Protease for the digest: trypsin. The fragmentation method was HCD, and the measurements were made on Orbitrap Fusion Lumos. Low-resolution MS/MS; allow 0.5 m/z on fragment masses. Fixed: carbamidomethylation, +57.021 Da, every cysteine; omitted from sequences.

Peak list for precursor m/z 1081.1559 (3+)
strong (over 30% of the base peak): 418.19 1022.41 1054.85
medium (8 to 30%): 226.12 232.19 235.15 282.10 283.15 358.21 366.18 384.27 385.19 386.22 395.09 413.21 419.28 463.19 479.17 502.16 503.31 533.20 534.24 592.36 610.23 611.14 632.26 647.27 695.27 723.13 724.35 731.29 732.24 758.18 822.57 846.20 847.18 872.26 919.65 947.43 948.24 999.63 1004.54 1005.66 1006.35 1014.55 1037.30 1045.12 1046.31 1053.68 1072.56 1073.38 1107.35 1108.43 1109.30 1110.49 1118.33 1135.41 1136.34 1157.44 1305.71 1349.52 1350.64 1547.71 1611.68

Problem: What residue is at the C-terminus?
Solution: The residue is arginine (R).

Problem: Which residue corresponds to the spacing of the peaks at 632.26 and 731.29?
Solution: For a gap of 99.03, the match is valine (V), with residue mass 99.07.

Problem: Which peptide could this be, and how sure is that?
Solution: YALDEMPTTLPQGTINM[Oxidation]NQCTDVVDGEGR
Assignment confidence: confident, 99%
Other possibilities: none in contention

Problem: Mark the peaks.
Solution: y2+ (232.19), y4+ (418.19), y5+ (533.20), y6+ (632.26), y7+ (731.29), y7++ (366.18), y9+ (947.43), y10+ (1107.35), y12+ (1349.52), y20++ (1110.49), b2+ (235.15), b4+ (463.19), b5+ (592.36), b6+ (723.13), b9+ (1022.41), b10+ (1135.41), b23++ (1305.71), y19-H2O++ (1045.12), a6+ (695.27), y4+ 13C (419.28), y7+ 13C (732.24), y12+ 13C (1350.64)

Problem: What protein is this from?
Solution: Myosin phosphatase Rho-interacting protein (MPRIP, Q6WCQ1, Homo sapiens), residues 84 to 112.

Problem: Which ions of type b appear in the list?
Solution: b2, b4, b5, b6, b9, b10 and b23.

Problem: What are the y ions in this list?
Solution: y2, y4, y5, y6, y7, y9, y10, y12 and y20.

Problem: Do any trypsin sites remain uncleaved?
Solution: No missed cleavages.